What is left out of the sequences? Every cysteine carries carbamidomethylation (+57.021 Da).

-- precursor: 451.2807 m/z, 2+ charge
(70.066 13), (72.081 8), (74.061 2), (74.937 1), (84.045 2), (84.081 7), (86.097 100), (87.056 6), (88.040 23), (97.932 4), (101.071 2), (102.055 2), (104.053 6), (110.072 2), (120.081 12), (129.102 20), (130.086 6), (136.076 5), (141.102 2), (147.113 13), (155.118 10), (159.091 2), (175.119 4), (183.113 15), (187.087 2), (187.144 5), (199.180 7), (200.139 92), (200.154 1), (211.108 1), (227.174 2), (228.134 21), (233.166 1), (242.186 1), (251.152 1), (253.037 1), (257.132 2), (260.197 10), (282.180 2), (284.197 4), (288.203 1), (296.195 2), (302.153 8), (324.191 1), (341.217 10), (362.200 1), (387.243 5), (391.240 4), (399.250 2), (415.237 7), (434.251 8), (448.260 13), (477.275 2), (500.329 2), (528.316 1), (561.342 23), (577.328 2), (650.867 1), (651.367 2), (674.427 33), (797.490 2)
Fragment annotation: 147.113 [y1 +K], 260.197 [y2 +L], 391.240 [y3 +M], 448.260 [y4 +G], 561.342 [y5 +L], 674.427 [y6 +L], 228.134 [b2 +NL], 341.217 [b3 +L], 129.102 [y1-18], 130.086 [y1-17], 242.186 [y2-18], 211.108 [b2-17], 324.191 [b3-17], 87.056 [a1], 200.139 [a2], 199.180 [internal LL-28], 227.174 [internal LL], 284.197 [internal LLG], 302.153 [internal LGM], 415.237 [internal LLGM], 84.081 [imm. K-17], 86.097 [imm. L/I], 104.053 [imm. M]
Peptide: NLLLGMLK
Confidence: 0.99
PTMs: none
Chemical formula: C41H76N10O10S
Calculated monoisotopic mass: 900.5467 Da
Intensity explained: 72%
Bond coverage: 6 of 7
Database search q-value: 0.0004
Protein: non-specific serine/threonine protein kinase (NEMVEDRAFT_v1g106290, A7S6E0)
Location: 264-271
Species: Nematostella vectensis
Measured neutral mass: 900.547 Da
Residues the ladder does not order: N1-L2

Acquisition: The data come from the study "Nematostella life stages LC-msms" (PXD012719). Taxon: Nematostella vectensis. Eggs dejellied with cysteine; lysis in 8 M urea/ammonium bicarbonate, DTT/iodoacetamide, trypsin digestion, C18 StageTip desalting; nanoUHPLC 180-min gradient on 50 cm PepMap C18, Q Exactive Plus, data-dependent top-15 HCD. Digest: trypsin. Fragmentation used: HCD.